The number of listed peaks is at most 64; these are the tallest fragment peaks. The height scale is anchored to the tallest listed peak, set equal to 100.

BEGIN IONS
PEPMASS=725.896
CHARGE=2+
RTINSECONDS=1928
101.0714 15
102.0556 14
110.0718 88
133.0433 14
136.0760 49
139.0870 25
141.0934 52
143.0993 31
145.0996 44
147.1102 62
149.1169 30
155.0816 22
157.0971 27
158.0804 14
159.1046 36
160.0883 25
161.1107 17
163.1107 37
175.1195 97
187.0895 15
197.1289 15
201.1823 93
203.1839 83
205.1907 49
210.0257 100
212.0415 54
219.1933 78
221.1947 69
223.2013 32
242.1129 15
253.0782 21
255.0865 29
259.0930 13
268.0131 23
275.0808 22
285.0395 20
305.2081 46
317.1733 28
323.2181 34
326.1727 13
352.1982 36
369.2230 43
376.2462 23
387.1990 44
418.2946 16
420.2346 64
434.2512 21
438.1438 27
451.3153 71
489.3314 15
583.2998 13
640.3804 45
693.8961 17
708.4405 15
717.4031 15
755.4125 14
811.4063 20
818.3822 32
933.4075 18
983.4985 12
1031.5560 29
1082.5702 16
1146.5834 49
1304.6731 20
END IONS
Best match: (itraq8)-DYIDTAVPPR
Probability correct: 99%
Also possible: nothing close
Chemical formula: C58[13C]7H103N16[15N]O20 | Matched intensity: 20% | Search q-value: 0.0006 | Source protein: Putative arylsulfatase B (C7M84_019351, A0A3R7LZ14) | Location: 510-519 | Protein's organism: Penaeus vannamei | Observed mass: 1449.777 Da | Order not shown by the fragments: T5-A6
Peak annotations: 175.12 y1; 420.23 b1; 136.08 Imm-Y; 640.38 y6; 369.22 y3; 352.20 y3-NH3; 1031.56 y9; 811.41 b4; 1082.57 b7; 755.41 y7; 583.30 b2; 983.50 b6

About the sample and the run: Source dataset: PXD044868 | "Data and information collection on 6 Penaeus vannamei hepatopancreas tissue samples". This sample is of Penaeus vannamei origin. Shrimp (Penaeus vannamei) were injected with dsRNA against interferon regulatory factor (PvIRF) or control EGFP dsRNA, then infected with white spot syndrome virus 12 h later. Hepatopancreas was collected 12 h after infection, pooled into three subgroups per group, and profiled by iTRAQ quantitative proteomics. Sample details: material: hepatopancreas; treatment: white spot syndrome virus infection; time: 12 h post infection. Proteins were proteolysed with trypsin. Acquisition instrument: Q Exactive HF.